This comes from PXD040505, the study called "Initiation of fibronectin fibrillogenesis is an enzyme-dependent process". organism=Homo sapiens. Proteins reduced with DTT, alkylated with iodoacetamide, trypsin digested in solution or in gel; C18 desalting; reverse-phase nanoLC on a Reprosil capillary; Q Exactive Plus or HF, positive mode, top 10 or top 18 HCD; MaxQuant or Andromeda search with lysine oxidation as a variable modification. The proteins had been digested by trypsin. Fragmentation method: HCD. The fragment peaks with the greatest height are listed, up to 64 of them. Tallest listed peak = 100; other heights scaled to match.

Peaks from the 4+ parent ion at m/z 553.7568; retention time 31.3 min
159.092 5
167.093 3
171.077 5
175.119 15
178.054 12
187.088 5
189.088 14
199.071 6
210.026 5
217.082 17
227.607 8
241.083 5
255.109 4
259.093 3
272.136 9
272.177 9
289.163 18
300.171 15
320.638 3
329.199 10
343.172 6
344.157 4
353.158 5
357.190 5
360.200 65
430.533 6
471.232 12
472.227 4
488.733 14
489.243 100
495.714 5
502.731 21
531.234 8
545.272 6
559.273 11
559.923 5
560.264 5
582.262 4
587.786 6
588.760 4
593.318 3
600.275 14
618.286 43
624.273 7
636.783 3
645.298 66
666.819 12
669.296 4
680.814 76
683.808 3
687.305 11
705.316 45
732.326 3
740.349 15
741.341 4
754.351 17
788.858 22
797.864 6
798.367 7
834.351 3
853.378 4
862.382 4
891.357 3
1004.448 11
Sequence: IWVH[+57.0215]NC[+57.0215]HIGDAFSEEANR
Posterior probability: 50%
Also possible: IWVHNC[+57.0215]H[+57.0215]IGDAFSEEANR - 10%; [+57.0215]-IWVHNC[+57.0215]HIGDAFSEEANR - 5%
These differ only in where the modification sits.
Precursor neutral mass: 2210.998 Da
Annotated peaks (best match): Imm-W at 159.092, y1 at 175.119, int. SE-28 at 189.088, int. SE-18 at 199.071, int. SE at 217.082, int. EE-18 at 241.083, int. EE at 259.093, y2-17 at 272.136, a2 at 272.177, y2 at 289.163, b2 at 300.171, y3-17 at 343.172, y6-18^2 at 344.157, y6^2 at 353.158, y3 at 360.200, b10^3 at 430.533, y4-18 at 471.232, y4 at 489.243, b7^2 at 502.731, b8^2 at 559.273, b9^2 at 587.786, b4 at 593.318, y5-18 at 600.275, y5 at 618.286, b10-17^2 at 636.783, b10^2 at 645.298, b11^2 at 680.814, y6-18 at 687.305, y6 at 705.316, b12^2 at 754.351, b13-18^2 at 788.858, b13^2 at 797.864, b13^2 iso1 at 798.367, b14-18^2 at 853.378, b14^2 at 862.382, b7 at 1004.448